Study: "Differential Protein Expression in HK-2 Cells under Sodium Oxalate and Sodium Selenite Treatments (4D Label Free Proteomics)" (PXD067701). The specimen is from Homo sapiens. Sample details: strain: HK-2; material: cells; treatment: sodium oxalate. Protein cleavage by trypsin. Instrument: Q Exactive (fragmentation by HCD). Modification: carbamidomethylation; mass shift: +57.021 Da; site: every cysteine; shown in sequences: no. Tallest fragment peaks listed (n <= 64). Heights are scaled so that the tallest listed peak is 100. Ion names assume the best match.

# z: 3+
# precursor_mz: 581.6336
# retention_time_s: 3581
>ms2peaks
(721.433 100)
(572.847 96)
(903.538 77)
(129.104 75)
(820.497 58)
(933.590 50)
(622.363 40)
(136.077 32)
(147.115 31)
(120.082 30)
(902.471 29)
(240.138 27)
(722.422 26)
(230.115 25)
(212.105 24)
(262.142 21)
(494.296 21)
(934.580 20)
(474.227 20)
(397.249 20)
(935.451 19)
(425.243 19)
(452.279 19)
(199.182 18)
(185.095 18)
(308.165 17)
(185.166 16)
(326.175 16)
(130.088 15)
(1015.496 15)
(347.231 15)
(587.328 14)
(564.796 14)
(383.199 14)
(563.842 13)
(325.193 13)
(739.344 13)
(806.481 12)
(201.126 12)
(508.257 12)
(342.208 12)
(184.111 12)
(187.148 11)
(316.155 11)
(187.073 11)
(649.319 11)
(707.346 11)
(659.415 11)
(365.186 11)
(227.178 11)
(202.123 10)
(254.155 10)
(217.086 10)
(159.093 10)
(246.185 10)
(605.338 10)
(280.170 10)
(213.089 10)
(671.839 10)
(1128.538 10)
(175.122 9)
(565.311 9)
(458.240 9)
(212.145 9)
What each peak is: y1 +K = 147.115; y2 +D = 262.142; y4 +PD = 474.227; y6 +HQ = 739.344; y8 +LY = 1015.496; y8++ = 508.257; y9++ +I = 564.796; y11++ +DV = 671.839; b2 +EG = 187.073; y1-H2O = 129.104; y1-NH3 = 130.088; b4-H2O = 383.199; Y immonium = 136.077
ID: EGLTDVILYHQPDDK
How sure: 90%
Chemical formula: C77H119N19O27; Calculated monoisotopic mass: 1741.8523 Da; Mass error: +15.3 ppm; Share of listed intensity explained: 21%; From protein: Heterogeneous nuclear ribonucleoprotein Q (SYNCRIP, O60506); Location: 268-282; Protein's organism: Homo sapiens; Precursor neutral mass: 1741.879 Da; Order not shown by the fragments: E1-G2, L3-T4, D5-V6, L8-Y9, H10-Q11, P12-D13